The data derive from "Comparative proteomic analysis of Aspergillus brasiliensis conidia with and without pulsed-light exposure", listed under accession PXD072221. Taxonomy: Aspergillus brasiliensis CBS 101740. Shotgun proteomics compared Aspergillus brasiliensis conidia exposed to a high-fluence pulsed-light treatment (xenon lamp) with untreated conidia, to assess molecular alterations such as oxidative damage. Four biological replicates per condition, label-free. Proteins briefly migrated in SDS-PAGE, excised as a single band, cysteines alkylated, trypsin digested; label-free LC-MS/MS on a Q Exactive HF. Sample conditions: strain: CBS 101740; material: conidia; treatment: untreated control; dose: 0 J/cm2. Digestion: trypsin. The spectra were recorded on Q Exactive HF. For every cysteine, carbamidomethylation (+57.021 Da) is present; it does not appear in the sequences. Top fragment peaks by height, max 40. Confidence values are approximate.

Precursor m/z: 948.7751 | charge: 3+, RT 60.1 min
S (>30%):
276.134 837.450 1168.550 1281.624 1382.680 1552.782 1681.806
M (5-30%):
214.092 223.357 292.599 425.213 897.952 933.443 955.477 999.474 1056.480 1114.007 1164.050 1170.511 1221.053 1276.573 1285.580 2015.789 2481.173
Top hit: FQQDVDDSDIEGLTISEDANKVSYR
P(correct): 99%
Modifications: none; Molecular formula: C120H186N32O48; Monoisotopic mass: 2843.3097 Da; Precursor mass error: -2.2 ppm; Backbone bonds with an ion: 13 of 24; Protein match: Fatty acid synthase subunit beta (ASPBRDRAFT_194025, A0A1L9UV02); Observed mass: 2843.303 Da
Peak assignments:
- 425.21: y3
- 837.45: y7
- 1168.55: y10
- 1281.62: y11
- 1382.68: y12
- 1552.78: y14
- 1681.81: y15
- 897.95: y16 2+
- 955.48: y17 2+
- 1056.48: y19 2+
- 1114.01: y20 2+
- 1221.05: y22 2+
- 276.13: b2
- 1276.57: y23-NH3 2+